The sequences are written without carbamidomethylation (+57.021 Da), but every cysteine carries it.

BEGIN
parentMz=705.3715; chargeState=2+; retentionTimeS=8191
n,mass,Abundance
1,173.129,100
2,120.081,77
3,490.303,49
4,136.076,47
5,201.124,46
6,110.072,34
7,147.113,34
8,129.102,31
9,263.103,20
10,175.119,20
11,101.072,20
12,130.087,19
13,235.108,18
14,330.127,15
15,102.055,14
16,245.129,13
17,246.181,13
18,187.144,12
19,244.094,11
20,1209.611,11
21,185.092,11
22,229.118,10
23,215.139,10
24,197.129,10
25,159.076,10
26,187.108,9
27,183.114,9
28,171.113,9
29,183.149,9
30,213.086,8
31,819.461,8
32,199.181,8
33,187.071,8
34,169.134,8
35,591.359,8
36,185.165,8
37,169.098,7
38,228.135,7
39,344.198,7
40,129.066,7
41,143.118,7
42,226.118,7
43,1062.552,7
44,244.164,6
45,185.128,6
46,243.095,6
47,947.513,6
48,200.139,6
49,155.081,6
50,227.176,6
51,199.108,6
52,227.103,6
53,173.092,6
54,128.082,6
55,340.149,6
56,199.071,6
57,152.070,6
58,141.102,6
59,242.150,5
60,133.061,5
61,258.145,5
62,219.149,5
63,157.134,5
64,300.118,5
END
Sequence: TVFDQDLTPFVK
Estimated probability: 0.99
Lower-ranked matches: none in contention
Mods: none
Chemical formula: C66H100N14O20
Theoretical neutral mass: 1408.7238 Da
Source protein: Protein irg-2 (irg-2, O16224)
Organism: Caenorhabditis elegans
Precursor neutral mass: 1408.728 Da
Ion assignments: 173.129 a(2) | 120.081 F immonium | 490.303 y(4) | 201.124 b(2) | 147.113 y(1) | 129.102 y(1)-H2O | 263.103 int. FD | 101.072 Q immonium | 130.087 y(1)-NH3 | 235.108 int. FD-CO | 245.129 int. PF | 246.181 y(2) | 187.144 int. LT-CO | 244.094 int. DQ | 1209.611 y(10) | 229.118 int. DL | 215.139 int. LT | 197.129 int. LT-H2O | 183.114 b(2)-H2O | 171.113 int. TP-CO | 819.461 y(7) | 591.359 y(5) | 344.198 int. PFV | 1062.552 y(9) | 947.513 y(8) | 199.108 int. TP

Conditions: The study's record names Caenorhabditis elegans and Homo sapiens. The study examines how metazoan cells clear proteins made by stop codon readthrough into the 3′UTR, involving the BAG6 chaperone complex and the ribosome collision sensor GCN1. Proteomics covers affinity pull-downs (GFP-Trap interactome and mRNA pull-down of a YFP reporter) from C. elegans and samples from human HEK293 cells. Proteolytic enzyme: trypsin. Note that the data were acquired on Q Exactive HF with HCD fragmentation.